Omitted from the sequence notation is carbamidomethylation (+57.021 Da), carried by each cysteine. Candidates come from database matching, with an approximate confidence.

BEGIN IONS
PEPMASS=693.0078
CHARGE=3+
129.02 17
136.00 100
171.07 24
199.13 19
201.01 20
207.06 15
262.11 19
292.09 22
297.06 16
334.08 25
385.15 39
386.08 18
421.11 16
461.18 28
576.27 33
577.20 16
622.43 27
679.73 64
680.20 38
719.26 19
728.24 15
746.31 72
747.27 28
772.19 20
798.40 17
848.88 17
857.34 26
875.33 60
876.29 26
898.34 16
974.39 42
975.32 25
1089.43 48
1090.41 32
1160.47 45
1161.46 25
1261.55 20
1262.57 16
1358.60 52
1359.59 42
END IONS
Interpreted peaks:
y2	262.11
y4	461.18
y5	576.27
y7	746.31
y8	875.33
y9	974.39
y10	1089.43
y11	1160.47
y12	1261.55
y12+++	421.11
y13	1358.60
y13++	679.73
y15++	772.19
b2	171.07
b3	334.08
b7	719.26
y1-H2O	129.02
y8-H2O	857.34
y12-H2O++	622.43
imm(Y)	136.00
y5 isotope	577.20
y7 isotope	747.27
y8 isotope	876.29
y9 isotope	975.32
y10 isotope	1090.41
y11 isotope	1161.46
y12 isotope	1262.57
y13 isotope	1359.59
Likeliest peptide: LGYAEANPTADVEGLDAKDK
Confidence: 99%
Error: +0.2 ppm; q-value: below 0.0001; Order not fixed by the main ion series: L1-G2, A4-E5, A6-N7, G14-L15, A17-K18, D19-K20

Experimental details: The sample originates from Trichodesmium erythraeum IMS101. Recorded for this sample: strain: IMS101. The protein sample was treated with trypsin for digestion. Source instrument: Orbitrap Fusion. Fragment tolerance: 0.5 m/z.